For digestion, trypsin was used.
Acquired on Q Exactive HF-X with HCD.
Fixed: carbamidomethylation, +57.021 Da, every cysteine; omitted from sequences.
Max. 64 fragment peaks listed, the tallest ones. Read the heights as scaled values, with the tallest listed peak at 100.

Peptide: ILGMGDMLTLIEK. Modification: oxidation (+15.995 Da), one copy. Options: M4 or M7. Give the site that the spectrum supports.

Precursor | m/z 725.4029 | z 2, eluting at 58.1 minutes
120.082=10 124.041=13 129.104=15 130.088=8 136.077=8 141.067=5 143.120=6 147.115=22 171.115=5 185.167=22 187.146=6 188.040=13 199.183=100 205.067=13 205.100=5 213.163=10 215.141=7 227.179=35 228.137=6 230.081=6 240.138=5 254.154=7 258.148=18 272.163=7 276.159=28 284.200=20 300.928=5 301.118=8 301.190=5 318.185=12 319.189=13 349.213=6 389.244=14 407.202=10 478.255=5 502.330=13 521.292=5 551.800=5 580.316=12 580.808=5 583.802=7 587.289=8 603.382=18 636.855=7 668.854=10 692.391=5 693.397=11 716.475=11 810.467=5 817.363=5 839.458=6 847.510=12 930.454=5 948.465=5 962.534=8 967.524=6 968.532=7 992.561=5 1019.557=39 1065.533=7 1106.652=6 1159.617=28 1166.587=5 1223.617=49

ILGM(ox)GDMLTLIEK, with M4 as the site. The site that agrees with y7 at 847.510, y8 at 962.534 and y9 at 1019.557 is M4 and not M7.

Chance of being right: 90%
Peak labels: 199.183 a2, 1223.617 y11, 1019.557 y9, 227.179 b2, 276.159 y2, 1159.617 y11-CH4SO, 147.115 y1, 284.200 b3, 603.382 y5, 258.148 y2-H2O, 129.104 y1-H2O, 389.244 y3, 205.067 internal GM(ox), 502.330 y4, 847.510 y7, 693.397 p-CH4SO^2, 668.854 y12^2, 962.534 y8, 130.088 y1-NH3, 636.855 y12-CH4SO^2, 583.802 y10^2, 215.141 internal LT, 187.146 internal LT-CO, 143.120 internal LG-CO, 171.115 internal LG, 1166.587 y10, 930.454 b9-H2O, 948.465 b9, 551.800 y10-CH4SO^2